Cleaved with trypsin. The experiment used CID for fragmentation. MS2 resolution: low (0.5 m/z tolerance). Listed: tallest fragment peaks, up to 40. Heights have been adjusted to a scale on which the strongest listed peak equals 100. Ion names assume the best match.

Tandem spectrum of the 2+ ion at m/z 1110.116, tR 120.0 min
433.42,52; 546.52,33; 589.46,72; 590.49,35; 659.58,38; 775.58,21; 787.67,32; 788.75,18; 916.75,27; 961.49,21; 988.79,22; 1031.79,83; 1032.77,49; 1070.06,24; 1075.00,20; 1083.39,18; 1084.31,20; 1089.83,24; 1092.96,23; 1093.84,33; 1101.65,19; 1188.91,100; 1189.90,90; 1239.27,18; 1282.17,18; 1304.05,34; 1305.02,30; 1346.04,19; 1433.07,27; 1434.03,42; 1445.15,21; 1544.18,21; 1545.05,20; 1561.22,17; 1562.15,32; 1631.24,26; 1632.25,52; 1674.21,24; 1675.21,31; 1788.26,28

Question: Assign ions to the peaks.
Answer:
  1188.91 y11
  1189.90 y11+i
  1031.79 b6
  589.46 y5
  433.42 b1
  1032.77 b6+i
  659.58 b3
  590.49 y5+i
  1304.05 y12
  546.52 b2
  787.67 b4
  1675.21 y15+i
  1305.02 y12+i
  916.75 b5
  1433.07 y13
  1631.24 b12
  1674.21 y15
  988.79 y9
  1445.15 b10
  775.58 y7
  1346.04 b9
  788.75 b4+i
  1561.22 y14

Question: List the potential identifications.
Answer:
1. [TMTpro]-QLLQEDSLNVADLTSLR: 99%

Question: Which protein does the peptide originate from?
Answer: Proteasome activator complex subunit 2 (PSME2, Q9UL46), residues 45 to 61.